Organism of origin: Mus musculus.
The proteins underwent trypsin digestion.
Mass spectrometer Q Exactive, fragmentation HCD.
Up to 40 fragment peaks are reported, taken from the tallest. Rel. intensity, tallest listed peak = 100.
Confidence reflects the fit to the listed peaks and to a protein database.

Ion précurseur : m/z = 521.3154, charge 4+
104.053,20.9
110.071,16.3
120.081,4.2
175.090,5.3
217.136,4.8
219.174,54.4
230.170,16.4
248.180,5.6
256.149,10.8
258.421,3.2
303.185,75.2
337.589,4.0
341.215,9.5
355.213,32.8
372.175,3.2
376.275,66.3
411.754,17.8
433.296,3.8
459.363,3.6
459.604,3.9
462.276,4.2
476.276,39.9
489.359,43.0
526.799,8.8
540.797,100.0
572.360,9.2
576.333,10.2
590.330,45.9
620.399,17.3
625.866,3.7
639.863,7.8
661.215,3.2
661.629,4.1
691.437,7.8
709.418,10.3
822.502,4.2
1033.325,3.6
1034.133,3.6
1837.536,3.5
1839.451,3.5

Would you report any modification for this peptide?
Yes, the peptide bears a TMT 6/10/11-plex tag on the N-terminus and a TMT 6/10/11-plex tag on K15.

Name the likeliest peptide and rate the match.
(tmt)-ALTGHLEEVVLAMLK(tmt) (very strong)

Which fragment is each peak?
104.053 → imm. M
110.071 → imm. H
230.170 → tag ion
355.213 → b5++
372.175 → LEE internal
376.275 → y1+
411.754 → b6++
476.276 → b7++
489.359 → y2+
540.797 → b8++
572.360 → b4+
590.330 → b9++
620.399 → y3+
639.863 → b10++
691.437 → y4+
709.418 → b5+
822.502 → b6+

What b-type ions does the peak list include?
b4, b5, b6, b7, b8, b9 and b10.

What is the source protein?
Annexin A1 (Anxa1, P10107), residues 99 to 113.

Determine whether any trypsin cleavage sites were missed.
It has none.